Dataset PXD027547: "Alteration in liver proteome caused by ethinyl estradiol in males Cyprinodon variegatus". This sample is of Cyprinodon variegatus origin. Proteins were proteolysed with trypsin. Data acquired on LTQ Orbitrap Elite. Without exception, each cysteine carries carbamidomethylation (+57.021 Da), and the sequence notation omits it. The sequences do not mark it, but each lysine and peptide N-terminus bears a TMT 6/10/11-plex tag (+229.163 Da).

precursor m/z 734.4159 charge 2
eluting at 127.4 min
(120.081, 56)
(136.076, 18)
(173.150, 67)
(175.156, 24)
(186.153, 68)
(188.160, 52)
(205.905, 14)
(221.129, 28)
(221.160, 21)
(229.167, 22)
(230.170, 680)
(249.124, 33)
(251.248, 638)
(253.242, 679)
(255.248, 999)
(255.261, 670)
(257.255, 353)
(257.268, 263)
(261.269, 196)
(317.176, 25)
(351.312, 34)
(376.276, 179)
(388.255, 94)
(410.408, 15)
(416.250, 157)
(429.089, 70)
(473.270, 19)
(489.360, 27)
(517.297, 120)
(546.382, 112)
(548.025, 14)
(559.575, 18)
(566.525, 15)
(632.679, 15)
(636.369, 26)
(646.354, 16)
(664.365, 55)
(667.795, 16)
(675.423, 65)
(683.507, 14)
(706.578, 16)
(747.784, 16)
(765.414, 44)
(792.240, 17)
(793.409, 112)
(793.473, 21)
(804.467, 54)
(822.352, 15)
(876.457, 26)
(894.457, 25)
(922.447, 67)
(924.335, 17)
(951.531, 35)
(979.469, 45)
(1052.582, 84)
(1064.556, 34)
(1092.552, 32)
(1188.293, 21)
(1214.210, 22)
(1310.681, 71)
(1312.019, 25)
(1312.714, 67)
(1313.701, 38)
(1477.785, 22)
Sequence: WTFEEGIK
Assignment confidence: 99%
Modifications: only the fixed ones; Chemical formula: C64[13C]8H108N12[15N]2O18; Precursor mass error: -0.2 ppm; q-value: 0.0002; Species: Cyprinodon variegatus; Observed mass: 1466.817 Da; Stretches of unproven order: none
What each peak is:
230.17  cleaved tag
376.28  y1+
416.25  b1+
517.30  b2+
546.38  y3+
793.41  b4+
388.26  a1+
1052.58  y7+
922.45  b5+
675.42  y4+
120.08  imm F
664.37  b3+
804.47  y5+
979.47  b6+
765.41  a4+
951.53  y6+
1064.56  a7+
1092.55  b7+
489.36  y2+
636.37  a3+
894.46  a5+
646.35  b3-H2O+